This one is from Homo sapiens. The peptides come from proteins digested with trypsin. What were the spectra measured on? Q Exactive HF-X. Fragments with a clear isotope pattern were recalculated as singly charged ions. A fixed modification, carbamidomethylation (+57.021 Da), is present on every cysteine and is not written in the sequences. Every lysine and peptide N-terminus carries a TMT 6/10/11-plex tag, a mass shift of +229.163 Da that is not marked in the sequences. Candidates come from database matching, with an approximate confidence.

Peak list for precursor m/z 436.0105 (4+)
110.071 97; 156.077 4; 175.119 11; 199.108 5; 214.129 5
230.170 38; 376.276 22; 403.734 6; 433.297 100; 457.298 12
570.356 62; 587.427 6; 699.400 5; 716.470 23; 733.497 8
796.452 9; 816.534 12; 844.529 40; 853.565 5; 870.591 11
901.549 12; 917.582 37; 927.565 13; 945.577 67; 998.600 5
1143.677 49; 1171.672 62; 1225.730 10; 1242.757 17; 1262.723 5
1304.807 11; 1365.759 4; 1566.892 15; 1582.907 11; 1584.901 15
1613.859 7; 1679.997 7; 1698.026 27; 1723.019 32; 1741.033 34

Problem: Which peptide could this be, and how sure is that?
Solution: KEQTPEHGK [0.99]

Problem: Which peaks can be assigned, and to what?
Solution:
- 110.071: immonium H
- 199.108: int. TP
- 230.170: whole tag
- 376.276: y1
- 433.297: y2
- 570.356: y3
- 587.427: b1
- 699.400: y4
- 716.470: b2
- 796.452: y5
- 816.534: a3
- 844.529: b3
- 917.582: a4
- 927.565: b4-18
- 945.577: b4
- 1143.677: a6
- 1171.672: b6
- 1365.759: b8

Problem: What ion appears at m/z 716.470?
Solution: m/z 716.470 is due to b2, that is, the first 2 residues (KE), charge 1+.

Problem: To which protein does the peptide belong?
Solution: Ribosomal L1 domain-containing protein 1 (RSL1D1, O76021), residues 337 to 345.

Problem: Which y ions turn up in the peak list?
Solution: y1, y2, y3, y4 and y5.